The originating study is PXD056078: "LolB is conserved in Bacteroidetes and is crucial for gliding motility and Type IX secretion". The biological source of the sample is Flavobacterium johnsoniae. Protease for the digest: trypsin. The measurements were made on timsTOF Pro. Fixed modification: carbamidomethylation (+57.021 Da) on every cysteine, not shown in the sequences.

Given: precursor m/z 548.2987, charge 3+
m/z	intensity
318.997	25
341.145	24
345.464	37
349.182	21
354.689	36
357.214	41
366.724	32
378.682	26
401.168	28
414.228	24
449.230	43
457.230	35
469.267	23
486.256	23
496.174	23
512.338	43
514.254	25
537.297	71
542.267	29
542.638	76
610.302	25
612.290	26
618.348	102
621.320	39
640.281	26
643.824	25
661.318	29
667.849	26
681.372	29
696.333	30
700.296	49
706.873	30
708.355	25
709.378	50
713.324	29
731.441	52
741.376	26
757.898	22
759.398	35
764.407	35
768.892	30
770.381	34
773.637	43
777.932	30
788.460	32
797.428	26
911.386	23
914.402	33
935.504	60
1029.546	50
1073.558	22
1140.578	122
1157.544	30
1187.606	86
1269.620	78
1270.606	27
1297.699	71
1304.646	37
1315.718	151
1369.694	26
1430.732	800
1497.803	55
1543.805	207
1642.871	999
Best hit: VLDKDHFGLDEVKK
ID confidence: confident
Calculated monoisotopic mass: 1641.8726 Da; Precursor mass error: +1.0 ppm; Bond coverage: 10 of 13; Protein: Lon protease (lon, A5FG89); Residues: 353-366; Species: Flavobacterium johnsoniae; Order taken from the database: D5-H6, V12-K14
Fragment matches:
354.689 → b6^2+
357.214 → y6-18^2+
457.230 → internal LDEV
618.348 → y5
706.873 → y12-18^2+
708.355 → b6
731.441 → y6
788.460 → y7
935.504 → y8
1140.578 → b10
1187.606 → y10
1269.620 → b11
1297.699 → y11-18
1315.718 → y11
1430.732 → y12
1543.805 → y13